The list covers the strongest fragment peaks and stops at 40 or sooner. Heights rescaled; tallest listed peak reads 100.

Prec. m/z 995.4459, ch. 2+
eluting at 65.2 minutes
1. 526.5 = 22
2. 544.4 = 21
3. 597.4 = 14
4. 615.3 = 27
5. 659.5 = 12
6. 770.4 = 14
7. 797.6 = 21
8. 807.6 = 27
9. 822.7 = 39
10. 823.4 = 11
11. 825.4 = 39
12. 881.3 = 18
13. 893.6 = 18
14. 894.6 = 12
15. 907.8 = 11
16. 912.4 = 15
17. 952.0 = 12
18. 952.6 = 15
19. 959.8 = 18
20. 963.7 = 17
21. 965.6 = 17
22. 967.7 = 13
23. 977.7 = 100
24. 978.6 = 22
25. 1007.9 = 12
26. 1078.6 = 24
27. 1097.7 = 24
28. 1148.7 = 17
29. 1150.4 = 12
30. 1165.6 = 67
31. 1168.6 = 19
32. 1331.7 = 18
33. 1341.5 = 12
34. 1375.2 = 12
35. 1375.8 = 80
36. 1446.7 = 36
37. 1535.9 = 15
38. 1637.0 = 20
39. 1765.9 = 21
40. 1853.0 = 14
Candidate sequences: {"HSETC(cam)PISANAYDQFNK(+8)": "secure"}
Modifications: carbamidomethylation on C5 and a heavy SILAC label on K17
Chemical formula: C78[13C]6H124N22[15N]2O30S
Bonds covered: 11 of 16
Residues the ladder does not order: P6-I7, A9-N10, Q14-K17
Peak labels:
m/z 544.4: y4
m/z 659.5: y5
m/z 822.7: y6
m/z 893.6: y7
m/z 1078.6: y9
m/z 1165.6: y10
m/z 1375.8: y12
m/z 1535.9: y13
m/z 1637.0: y14
m/z 1765.9: y15
m/z 1853.0: y16
m/z 615.3: b5
m/z 825.4: b7
m/z 912.4: b8
m/z 1097.7: b10
m/z 1168.6: b11
m/z 1331.7: b12
m/z 1446.7: b13
m/z 526.5: y4-H2O
m/z 1148.7: y10-NH3
m/z 597.4: b5-H2O
m/z 807.6: b7-H2O
m/z 965.6: b9-H2O
m/z 797.6: a7
m/z 894.6: y7+i

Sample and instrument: The sample is from Staphylococcus aureus subsp. aureus str. Newman. Proteins were proteolysed with trypsin. Frag. method: CID. The fragment scans are low resolution (about ±0.5 m/z).